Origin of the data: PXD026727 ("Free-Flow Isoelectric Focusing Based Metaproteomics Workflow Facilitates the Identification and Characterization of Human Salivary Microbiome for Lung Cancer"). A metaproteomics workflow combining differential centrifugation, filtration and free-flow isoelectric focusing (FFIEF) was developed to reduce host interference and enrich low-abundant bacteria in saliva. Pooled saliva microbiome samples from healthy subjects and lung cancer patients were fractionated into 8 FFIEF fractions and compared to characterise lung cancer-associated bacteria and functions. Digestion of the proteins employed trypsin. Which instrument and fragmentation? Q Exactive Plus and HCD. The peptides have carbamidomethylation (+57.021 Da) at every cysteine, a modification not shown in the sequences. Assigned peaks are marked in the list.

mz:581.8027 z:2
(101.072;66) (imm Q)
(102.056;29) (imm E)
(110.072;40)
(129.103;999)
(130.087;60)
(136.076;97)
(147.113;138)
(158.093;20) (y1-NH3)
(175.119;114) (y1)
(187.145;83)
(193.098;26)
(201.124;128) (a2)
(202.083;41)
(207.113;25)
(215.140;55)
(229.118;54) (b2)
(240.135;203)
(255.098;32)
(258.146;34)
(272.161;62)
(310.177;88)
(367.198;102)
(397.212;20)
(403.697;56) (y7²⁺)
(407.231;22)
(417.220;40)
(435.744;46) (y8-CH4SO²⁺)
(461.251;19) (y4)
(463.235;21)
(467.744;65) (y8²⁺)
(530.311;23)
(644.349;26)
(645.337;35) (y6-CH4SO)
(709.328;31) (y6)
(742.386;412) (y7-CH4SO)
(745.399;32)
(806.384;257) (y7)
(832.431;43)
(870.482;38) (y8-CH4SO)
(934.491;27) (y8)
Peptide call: VEKPTM(ox)QASR (0.90)
PTMs: oxidation on M6
Calculated mass: 1161.5812 Da
Precursor error: +8.3 ppm
Bond coverage: 5 of 9
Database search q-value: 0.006
Neutral mass: 1161.591 Da
Residues the ladder does not order: V1-E2, T5-M6, Q7-S9